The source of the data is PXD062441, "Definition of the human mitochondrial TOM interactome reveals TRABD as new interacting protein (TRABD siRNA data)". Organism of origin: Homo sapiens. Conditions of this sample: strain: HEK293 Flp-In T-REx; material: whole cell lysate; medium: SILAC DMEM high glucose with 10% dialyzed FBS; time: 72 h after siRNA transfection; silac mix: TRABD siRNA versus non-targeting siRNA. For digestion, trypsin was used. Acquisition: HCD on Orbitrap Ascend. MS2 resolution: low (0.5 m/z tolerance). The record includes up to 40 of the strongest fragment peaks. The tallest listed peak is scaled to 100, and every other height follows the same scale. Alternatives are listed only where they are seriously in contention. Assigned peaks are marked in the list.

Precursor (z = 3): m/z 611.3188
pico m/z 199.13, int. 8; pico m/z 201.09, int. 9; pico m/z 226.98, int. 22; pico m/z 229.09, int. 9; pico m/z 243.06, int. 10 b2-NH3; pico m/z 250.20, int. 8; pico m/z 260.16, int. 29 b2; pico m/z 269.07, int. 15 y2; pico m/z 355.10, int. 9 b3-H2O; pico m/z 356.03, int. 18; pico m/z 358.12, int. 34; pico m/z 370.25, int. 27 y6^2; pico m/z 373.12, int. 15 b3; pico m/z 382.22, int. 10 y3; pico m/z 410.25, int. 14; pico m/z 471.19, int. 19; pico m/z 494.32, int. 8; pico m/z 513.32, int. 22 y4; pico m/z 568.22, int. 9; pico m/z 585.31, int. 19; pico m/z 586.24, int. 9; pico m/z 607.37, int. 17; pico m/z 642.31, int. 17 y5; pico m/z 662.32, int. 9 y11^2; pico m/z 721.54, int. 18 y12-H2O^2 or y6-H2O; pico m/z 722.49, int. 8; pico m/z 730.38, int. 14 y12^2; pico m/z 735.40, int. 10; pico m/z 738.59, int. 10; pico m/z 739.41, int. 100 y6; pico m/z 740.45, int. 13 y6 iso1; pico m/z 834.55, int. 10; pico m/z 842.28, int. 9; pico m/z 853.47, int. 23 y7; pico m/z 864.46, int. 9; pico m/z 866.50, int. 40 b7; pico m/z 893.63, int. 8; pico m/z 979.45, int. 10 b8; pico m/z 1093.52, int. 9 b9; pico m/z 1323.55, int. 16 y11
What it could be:
#1 MQLK[Label:13C(6)15N(2)]PMEINPEMLNK[Label:13C(6)15N(2)] (0.99)
Mods: a heavy SILAC label on K4 and a heavy SILAC label on K15
Molecular formula: C66[13C]12H134N16[15N]4O23S3
Precursor error: -1.7 ppm
Bonds covered: 10 of 14
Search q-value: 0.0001
Protein match: Ubiquitin carboxyl-terminal hydrolase isozyme L1 (UCHL1, P09936)
Organism: Homo sapiens